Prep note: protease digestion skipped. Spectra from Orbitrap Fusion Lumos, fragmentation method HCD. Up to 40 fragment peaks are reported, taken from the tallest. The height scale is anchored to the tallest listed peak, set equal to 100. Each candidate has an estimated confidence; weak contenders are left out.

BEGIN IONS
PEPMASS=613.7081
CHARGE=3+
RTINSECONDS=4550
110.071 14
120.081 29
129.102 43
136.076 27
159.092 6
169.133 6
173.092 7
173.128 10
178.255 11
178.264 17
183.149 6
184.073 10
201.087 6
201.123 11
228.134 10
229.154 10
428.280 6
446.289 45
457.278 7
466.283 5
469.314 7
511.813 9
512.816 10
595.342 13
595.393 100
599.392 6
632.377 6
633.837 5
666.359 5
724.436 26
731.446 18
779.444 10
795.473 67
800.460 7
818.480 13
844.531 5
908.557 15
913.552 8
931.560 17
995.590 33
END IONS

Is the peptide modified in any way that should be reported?
The answer is no.

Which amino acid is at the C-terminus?
Leucine or isoleucine, written L/I.

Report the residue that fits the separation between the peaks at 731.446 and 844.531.
Spacing 113.085 -> leucine or isoleucine (L/I), residue mass 113.084.

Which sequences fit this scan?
{"VQKIYVISLAEPRLPL": "firm"}

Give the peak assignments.
y2 (229.154), y5 (595.393), y6 (724.436), y7 (795.473), y8 (908.557), y9 (995.590), b2 (228.134), b4 (469.314), b5 (632.377), b6 (731.446), b7 (844.531), b8 (931.560), b8^2 (466.283), b8-H2O (913.552), b8-H2O^2 (457.278), int. AE-CO (173.092), int. IS-CO (173.128), int. AE (201.087), int. IS (201.123), Y immonium (136.076)

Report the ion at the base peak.
That peak, m/z 595.393, is y5: the last 5 residues (PRLPL), charge 1+.

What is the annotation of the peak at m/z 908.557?
m/z 908.557 = y8; the last 8 residues (LAEPRLPL), charge 1+.